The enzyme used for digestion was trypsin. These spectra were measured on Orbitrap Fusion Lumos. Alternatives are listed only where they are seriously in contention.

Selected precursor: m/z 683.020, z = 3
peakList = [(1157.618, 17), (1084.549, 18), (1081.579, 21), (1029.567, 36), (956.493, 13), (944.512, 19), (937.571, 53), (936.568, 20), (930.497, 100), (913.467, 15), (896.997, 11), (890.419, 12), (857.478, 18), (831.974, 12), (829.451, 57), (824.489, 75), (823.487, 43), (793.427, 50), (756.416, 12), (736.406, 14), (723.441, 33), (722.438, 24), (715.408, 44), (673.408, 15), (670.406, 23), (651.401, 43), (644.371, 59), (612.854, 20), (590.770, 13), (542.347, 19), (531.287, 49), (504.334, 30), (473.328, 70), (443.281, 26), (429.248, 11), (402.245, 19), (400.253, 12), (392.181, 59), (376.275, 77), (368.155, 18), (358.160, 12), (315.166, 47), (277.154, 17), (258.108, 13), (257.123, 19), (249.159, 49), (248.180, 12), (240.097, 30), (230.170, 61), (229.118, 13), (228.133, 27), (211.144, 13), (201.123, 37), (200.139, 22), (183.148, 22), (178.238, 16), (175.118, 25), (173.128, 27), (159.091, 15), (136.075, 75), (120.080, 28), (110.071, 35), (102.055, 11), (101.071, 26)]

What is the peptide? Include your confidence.
LYDIEQQQVTNALENIR
Probability: 0.99
Lower-ranked matches: n/a

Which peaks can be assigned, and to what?
175.118: y1, 402.245: y3, 531.287: y4, 644.371: y5, 715.408: y6, 829.451: y7, 930.497: y8, 1029.567: y9, 1157.618: y10, 277.154: b2, 392.181: b3, 890.419: b7, 913.467: y8-NH3, 249.159: a2, 315.166: internal VTN, 358.160: internal DIE, 101.071: imm(Q), 102.055: imm(E), 136.075: imm(Y)

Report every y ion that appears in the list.
y1, y3, y4, y5, y6, y7, y8, y9 and y10.